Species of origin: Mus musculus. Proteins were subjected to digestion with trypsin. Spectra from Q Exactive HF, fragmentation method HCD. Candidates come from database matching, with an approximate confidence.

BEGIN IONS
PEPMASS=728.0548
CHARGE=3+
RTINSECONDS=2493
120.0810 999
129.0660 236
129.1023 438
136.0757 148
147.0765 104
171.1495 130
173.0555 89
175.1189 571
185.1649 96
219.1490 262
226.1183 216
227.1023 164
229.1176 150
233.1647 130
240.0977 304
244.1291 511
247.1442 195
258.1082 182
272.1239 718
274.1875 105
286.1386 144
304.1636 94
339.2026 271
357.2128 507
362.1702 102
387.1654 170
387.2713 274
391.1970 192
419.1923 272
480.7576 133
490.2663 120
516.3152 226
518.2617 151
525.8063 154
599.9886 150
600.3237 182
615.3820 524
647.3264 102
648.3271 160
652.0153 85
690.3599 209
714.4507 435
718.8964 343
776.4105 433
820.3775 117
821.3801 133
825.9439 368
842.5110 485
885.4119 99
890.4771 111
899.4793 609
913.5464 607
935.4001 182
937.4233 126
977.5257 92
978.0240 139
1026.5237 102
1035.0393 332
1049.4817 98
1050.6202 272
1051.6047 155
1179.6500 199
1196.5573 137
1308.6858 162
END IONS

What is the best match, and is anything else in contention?
IN[Deamidated]GVFVDKEEHAQVVELVR
Estimated confidence: 99%

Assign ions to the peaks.
Imm-F at 120.0810; internal N[Deamidated]G at 173.0555; y1 at 175.1189; internal VF-CO at 219.1490; b2 at 229.1176; internal DK at 244.1291; internal VF at 247.1442; internal N[Deamidated]GV at 272.1239; y2 at 274.1875; b3 at 286.1386; internal GVF at 304.1636; internal FVD at 362.1702; y3 at 387.2713; internal N[Deamidated]GVF at 419.1923; internal FVDK at 490.2663; y4 at 516.3152; y9++ at 525.8063; y5 at 615.3820; y17+++ at 652.0153; y18+++ at 690.3599; y6 at 714.4507; y12++ at 718.8964; y13++ at 776.4105; y14++ at 825.9439; y7 at 842.5110; y15-H2O++ at 890.4771; y15++ at 899.4793; y8 at 913.5464; y17++ at 977.5257; y17++ isotope at 978.0240; y18-NH3++ at 1026.5237; y18++ at 1035.0393; y10 at 1179.6500; y11 at 1308.6858